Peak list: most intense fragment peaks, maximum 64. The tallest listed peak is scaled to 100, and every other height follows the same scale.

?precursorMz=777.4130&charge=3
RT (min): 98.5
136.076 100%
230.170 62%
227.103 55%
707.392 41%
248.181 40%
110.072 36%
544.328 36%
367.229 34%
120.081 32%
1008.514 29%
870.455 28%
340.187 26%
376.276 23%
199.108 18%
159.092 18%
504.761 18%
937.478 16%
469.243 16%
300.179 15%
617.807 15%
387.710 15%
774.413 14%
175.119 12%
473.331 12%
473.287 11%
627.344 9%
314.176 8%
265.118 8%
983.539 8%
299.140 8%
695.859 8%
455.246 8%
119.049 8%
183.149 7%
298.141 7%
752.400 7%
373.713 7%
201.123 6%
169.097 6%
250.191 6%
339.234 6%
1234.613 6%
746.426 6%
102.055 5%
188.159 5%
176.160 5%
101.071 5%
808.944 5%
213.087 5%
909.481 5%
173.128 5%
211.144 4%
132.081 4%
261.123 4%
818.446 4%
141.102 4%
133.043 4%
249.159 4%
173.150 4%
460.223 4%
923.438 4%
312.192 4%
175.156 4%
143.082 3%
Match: (tmt)-HPYFYAPELLYYAN(-nh3)K(tmt) (prob. 75%)
Neutral mass: 2329.217 Da
Assignments: 376.276 (y1), 473.287 (y2), 544.328 (y3), 707.392 (y4), 870.455 (y5), 983.539 (y6), 367.229 (b1), 627.344 (b3), 314.176 (b3^2), 774.413 (b4), 387.710 (b4^2), 937.478 (b5), 469.243 (b5^2), 1008.514 (b6), 504.761 (b6^2), 1234.613 (b8), 617.807 (b8^2), 339.234 (a1), 909.481 (a5), 141.102 (int. AP-CO), 169.097 (int. AP), 199.108 (int. PE-CO), 227.103 (int. PE), 261.123 (int. PY), 298.141 (int. APE), 340.187 (int. PEL), 102.055 (E immonium), 110.072 (H immonium), 120.081 (F immonium), 136.076 (Y immonium), 230.170 (intact tag)

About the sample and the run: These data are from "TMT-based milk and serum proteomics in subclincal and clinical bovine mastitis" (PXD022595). The analysed material came from Bos taurus. The sample: material: serum. Enzyme: trypsin. Spectrometer: Q Exactive.